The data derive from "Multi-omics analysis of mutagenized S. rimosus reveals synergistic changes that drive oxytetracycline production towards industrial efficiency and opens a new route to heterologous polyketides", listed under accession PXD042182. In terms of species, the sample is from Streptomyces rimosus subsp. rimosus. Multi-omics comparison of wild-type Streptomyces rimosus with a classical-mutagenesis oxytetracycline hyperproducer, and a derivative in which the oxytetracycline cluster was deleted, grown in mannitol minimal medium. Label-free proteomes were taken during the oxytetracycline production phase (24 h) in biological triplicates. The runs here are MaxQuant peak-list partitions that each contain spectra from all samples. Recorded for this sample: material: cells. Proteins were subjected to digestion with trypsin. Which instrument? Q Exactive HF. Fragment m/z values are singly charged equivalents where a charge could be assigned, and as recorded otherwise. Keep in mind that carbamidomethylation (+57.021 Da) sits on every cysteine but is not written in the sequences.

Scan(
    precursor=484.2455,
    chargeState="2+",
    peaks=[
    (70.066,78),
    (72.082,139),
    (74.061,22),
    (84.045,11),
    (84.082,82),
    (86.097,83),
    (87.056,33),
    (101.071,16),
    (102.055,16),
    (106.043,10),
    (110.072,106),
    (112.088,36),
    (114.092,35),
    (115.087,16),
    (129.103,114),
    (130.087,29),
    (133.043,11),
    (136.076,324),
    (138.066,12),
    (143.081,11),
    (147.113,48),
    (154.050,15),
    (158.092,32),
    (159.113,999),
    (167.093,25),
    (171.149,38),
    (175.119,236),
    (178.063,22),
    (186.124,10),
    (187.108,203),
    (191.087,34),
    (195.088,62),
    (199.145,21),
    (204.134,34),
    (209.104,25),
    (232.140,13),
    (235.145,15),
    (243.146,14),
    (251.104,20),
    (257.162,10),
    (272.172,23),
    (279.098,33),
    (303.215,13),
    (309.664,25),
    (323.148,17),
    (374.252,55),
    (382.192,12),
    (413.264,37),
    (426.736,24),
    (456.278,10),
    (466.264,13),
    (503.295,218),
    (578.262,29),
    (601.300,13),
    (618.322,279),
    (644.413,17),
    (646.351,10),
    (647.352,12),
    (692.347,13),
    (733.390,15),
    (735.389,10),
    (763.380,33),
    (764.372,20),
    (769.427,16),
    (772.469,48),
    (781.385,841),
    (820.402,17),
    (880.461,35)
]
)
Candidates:
- SVYDEAKR - 99%
Theoretical neutral mass: 966.4771 Da
Precursor mass error: -0.6 ppm
Matched intensity: 74%
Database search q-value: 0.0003
Protein: dTDP-glucose 4,6-dehydratase (strE2, A0ABY3YWX4)
Protein's organism: Streptomyces rimosus
Neutral mass: 966.476 Da
Residues the ladder does not order: none
Ions assigned:
m/z 72.082: V immonium
m/z 84.045: E-H2O immonium
m/z 84.082: K-NH3 immonium
m/z 102.055: E immonium
m/z 112.088: R-NH3 immonium
m/z 136.076: Y immonium
m/z 158.092: y1-NH3
m/z 159.113: a2
m/z 175.119: y1
m/z 187.108: b2
m/z 243.146: y4-H2O++
m/z 251.104: int YD-CO
m/z 279.098: int YD
m/z 303.215: y2
m/z 309.664: y5++
m/z 374.252: y3
m/z 382.192: y6-H2O++
m/z 503.295: y4
m/z 601.300: y5-NH3
m/z 618.322: y5
m/z 763.380: y6-H2O
m/z 781.385: y6
m/z 880.461: y7